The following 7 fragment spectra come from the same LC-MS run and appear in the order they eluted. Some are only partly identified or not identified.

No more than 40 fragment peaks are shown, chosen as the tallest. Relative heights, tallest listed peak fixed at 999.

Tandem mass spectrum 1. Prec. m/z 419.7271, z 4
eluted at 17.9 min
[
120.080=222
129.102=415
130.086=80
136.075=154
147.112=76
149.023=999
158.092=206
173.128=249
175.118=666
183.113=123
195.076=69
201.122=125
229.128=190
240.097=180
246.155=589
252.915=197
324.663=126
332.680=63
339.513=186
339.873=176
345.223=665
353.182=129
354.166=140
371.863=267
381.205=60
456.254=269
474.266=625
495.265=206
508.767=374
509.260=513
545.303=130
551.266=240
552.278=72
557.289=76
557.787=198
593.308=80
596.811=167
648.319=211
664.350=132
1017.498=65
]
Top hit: QELIAHRGEPAEVAR
ID confidence: fairly confident, 90%
Modified residues: none
Chemical formula: C71H118N24O23
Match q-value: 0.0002
Protein match: PPM-type phosphatase domain-containing protein (PTTT1_LOCUS54540, A0A8J9T827)
Peaks accounted for:
- 158.09: y1-NH3
- 175.12: y1
- 229.13: y2-NH3
- 240.10: b2-H2O
- 246.16: y2
- 345.22: y3
- 353.18: b3-H2O
- 354.17: b3-NH3
- 456.25: y4-H2O
- 474.27: y4
- 508.77: b9-H2O^2+
- 509.26: b9-NH3^2+
- 545.30: y5
- 557.29: b10-H2O^2+
- 557.79: b10-NH3^2+
- 593.31: b11-NH3^2+
- 596.81: y11^2+

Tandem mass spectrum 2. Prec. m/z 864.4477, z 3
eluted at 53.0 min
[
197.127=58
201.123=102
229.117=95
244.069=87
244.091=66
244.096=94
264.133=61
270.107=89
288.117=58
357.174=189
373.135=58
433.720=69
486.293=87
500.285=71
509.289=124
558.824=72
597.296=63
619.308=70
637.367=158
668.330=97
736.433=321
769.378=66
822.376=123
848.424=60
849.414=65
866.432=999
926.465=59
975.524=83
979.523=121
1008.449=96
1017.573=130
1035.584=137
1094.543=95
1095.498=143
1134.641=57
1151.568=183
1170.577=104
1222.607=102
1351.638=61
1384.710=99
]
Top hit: ASEVAALVVTEHGPETAANLQAAVSR
ID confidence: tentative, 60%
Could also be: another sequence or form, tentative, 40%
Peaks accounted for:
- 270.11: b3-H2O
- 288.12: b3
- 975.52: y19^2+
- 1384.71: y14

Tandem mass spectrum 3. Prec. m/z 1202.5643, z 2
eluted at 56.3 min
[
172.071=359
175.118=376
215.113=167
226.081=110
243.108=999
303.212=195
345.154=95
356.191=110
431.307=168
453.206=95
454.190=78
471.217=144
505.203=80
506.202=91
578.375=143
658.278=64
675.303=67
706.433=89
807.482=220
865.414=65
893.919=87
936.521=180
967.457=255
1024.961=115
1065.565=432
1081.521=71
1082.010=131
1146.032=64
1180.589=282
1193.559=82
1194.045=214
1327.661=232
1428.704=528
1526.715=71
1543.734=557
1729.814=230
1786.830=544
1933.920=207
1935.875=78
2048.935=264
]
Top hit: NGAIDFGWDTFDEETQFKKR
ID confidence: confident, 99%
Modified residues: none
Chemical formula: C108H154N28O35
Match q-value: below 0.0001
Peaks accounted for:
- 172.07: b2
- 175.12: y1
- 215.11: a3
- 226.08: b3-NH3
- 243.11: b3
- 303.21: y2
- 356.19: b4
- 431.31: y3
- 453.21: b5-H2O
- 454.19: b5-NH3
- 471.22: b5
- 506.20: int(DFGW)
- 578.38: y4
- 658.28: b7-NH3
- 675.30: b7
- 706.43: y5
- 807.48: y6
- 865.41: y13^2+
- 893.92: y14^2+
- 936.52: y7
- 967.46: y15^2+
- 1024.96: y16^2+
- 1065.57: y8
- 1180.59: y9
- 1193.56: p-H2O^2+
- 1194.05: p-NH3^2+
- 1327.66: y10
- 1428.70: y11
- 1526.72: y12-NH3
- 1543.73: y12
- 1729.81: y13
- 1786.83: y14
- 2048.94: y16

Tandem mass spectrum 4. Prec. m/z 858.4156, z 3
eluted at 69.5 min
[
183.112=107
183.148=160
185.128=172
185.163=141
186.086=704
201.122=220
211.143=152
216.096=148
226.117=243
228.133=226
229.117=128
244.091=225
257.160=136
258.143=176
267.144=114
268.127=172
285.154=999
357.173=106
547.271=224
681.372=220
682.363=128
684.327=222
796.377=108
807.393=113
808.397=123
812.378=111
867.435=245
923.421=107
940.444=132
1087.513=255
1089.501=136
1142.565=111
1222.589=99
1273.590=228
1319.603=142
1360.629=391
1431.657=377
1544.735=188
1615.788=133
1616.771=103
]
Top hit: NAVINETSEALASWFQQHGDVEK
ID confidence: confident, 99%
Modified residues: none
Chemical formula: C112H169N31O39
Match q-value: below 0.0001
Protein match: Cystathionine gamma-synthase (PHATRDRAFT_49903, B7GC92)
Peaks accounted for:
- 185.13: int(AL)
- 186.09: b2
- 201.12: int(VE-CO)
- 216.10: int(NE-CO)
- 228.13: int(IN)
- 229.12: int(VE)
- 244.09: int(NE)
- 257.16: a3
- 258.14: y2-H2O
- 267.14: b3-H2O
- 268.13: b3-NH3
- 285.15: b3
- 357.17: int(INE)
- 547.27: y5
- 684.33: y6
- 808.40: y14^2+
- 812.38: y7
- 923.42: y8-NH3
- 940.44: y8
- 1087.51: y9
- 1142.57: b11
- 1273.59: y10
- 1360.63: y11
- 1431.66: y12
- 1544.74: y13
- 1615.79: y14

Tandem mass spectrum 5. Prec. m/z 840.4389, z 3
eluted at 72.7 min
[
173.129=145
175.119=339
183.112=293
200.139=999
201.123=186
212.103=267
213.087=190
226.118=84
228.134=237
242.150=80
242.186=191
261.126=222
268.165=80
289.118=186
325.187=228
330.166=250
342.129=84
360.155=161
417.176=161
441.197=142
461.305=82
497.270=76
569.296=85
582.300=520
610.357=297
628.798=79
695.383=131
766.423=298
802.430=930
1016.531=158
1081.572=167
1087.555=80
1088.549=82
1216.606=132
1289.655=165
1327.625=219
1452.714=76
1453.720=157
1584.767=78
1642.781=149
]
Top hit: NLPNLTALVMYGTDTIPEDVKSK
ID confidence: fairly confident, 90%
Modified residues: none
Chemical formula: C111H183N27O37S
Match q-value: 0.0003
Protein match: AMP-dependent synthetase/ligase domain-containing protein (PTTT1_LOCUS37879, A0A8J9T1U7)
Peaks accounted for:
- 200.14: a2
- 228.13: b2
- 325.19: b3
- 330.17: int(DTI)
- 342.13: int(PED)
- 441.20: int(PEDV)
- 461.31: y4
- 497.27: int(PNLTA)
- 569.30: int(PEDVK)
- 610.36: int(PNLTAL)
- 802.43: y7
- 1289.66: y12
- 1452.71: y13

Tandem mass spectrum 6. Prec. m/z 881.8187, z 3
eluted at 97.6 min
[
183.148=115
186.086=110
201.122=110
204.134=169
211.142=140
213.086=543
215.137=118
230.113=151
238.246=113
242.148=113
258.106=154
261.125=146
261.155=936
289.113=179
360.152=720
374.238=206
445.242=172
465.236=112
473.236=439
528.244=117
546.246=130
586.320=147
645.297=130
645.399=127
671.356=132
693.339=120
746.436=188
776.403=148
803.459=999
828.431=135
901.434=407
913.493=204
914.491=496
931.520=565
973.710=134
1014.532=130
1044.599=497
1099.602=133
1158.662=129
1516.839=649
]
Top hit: SSNVSAVANALLPDFLLQGTSALLGGK
ID confidence: confident, 99%
Modified residues: none
Chemical formula: C117H195N31O38
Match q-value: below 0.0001
Protein match: Nuclear pore complex protein Nup155 (PHATRDRAFT_35311, B7FY57)
Peaks accounted for:
- 183.15: int(LP-CO)
- 186.09: int(AN)
- 204.13: y2
- 211.14: int(LP)
- 213.09: int(PD)
- 242.15: int(LQ)
- 261.16: y3
- 289.11: b3
- 360.15: int(PDF)
- 374.24: y4
- 473.24: int(LPDF)
- 528.24: b6-H2O
- 546.25: b6
- 586.32: int(PDFLL)
- 645.40: y7
- 746.44: y8
- 803.46: y9
- 901.43: b10
- 914.49: y10-NH3
- 931.52: y10
- 1014.53: b11
- 1044.60: y11
- 1516.84: y15

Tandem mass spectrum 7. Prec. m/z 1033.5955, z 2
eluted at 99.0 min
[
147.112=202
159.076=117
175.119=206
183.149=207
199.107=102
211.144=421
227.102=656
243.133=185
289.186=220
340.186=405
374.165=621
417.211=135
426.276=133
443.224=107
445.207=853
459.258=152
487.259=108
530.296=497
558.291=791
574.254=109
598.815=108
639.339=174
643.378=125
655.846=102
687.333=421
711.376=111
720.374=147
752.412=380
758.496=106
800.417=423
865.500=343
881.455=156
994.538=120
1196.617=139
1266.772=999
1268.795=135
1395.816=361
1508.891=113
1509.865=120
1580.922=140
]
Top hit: IPEFAIEPEVALELLIAAK
ID confidence: confident, 99%
Modified residues: none
Chemical formula: C98H160N20O28
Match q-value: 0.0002
Protein match: Elongin-C (PTTT1_LOCUS2970, A0A8J9X0Z1)
Peaks accounted for:
- 147.11: y1
- 183.15: a2
- 199.11: int(PE-CO)
- 211.14: b2
- 227.10: int(PE)
- 243.13: int(IE)
- 289.19: y3
- 340.19: b3
- 445.21: int(PEFA)
- 459.26: a4
- 487.26: b4
- 530.30: a5
- 558.29: b5
- 687.33: int(PEFAIE)
- 800.42: b7
- 1196.62: b11
- 1266.77: y12
- 1395.82: y13
- 1508.89: y14

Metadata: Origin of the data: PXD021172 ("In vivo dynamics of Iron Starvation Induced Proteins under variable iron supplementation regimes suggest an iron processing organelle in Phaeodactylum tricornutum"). The specimen is from Phaeodactylum tricornutum. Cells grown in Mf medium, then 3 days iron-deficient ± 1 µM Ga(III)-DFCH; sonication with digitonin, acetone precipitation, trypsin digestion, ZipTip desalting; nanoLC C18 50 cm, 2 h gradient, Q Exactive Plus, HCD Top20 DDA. Experimental condition: material: cells. Proteolysis was carried out with trypsin. Run on Q Exactive Plus.